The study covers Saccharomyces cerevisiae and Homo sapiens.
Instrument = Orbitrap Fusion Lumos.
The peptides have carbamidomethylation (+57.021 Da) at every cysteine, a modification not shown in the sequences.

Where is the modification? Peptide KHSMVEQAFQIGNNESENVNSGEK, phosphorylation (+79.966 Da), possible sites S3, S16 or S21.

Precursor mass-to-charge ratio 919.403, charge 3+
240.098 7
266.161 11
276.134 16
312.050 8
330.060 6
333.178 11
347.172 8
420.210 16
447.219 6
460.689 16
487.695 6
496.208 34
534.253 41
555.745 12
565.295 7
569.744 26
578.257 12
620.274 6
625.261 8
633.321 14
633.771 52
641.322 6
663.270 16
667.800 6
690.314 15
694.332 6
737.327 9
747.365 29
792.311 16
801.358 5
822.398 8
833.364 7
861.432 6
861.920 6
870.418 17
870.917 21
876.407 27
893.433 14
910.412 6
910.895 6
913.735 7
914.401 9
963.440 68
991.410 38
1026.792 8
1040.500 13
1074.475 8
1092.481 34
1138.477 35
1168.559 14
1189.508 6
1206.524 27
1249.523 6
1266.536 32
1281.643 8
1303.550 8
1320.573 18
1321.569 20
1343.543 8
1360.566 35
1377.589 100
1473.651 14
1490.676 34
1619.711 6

The assignment to S3 agrees with b10++ at 633.771, y9+ at 963.440 and y13+ at 1377.589, while the assignment to S16 does not. b10++ at 633.771, y9+ at 963.440 and y13+ at 1377.589 can be explained by S3 but not by S21. The peptide is KHS(ph)MVEQAFQIGNNESENVNSGEK, with the modification on S3.

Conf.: 99%
Interpreted peaks: 333.178 = y3+ | 420.210 = y4+ | 534.253 = y5+ | 633.321 = y6+ | 747.365 = y7+ | 876.407 = y8+ | 963.440 = y9+ | 1092.481 = y10+ | 1206.524 = y11+ | 1320.573 = y12+ | 1377.589 = y13+ | 1490.676 = y14+ | 266.161 = b2+ | 663.270 = b5+ | 792.311 = b6+ | 460.689 = b7++ | 991.410 = b8+ | 496.208 = b8++ | 1138.477 = b9+ | 569.744 = b9++ | 1266.536 = b10+ | 633.771 = b10++ | 690.314 = b11++ | 1074.475 = y10-H2O+ | 1189.508 = y11-NH3+ | 1303.550 = y12-NH3+ | 1360.566 = y13-NH3+ | 1473.651 = y14-NH3+ | 737.327 = y14-NH3++ | 801.358 = y15-NH3++ | 910.412 = y17-NH3++ | 565.295 = b5-H3PO4+ | 694.332 = b6-H3PO4+ | 822.398 = b7-H3PO4+ | 893.433 = b8-H3PO4+ | 447.219 = b8-H3PO4++ | 487.695 = b8-NH3++ | 1040.500 = b9-H3PO4+ | 1168.559 = b10-H3PO4+ | 625.261 = b10-NH3++ | 1281.643 = b11-H3PO4+ | 641.322 = b11-H3PO4++ | 913.735 = prec-NH3+++ | 276.134 = internal FQ | 347.172 = internal QAF | 1321.569 = y12+ M+1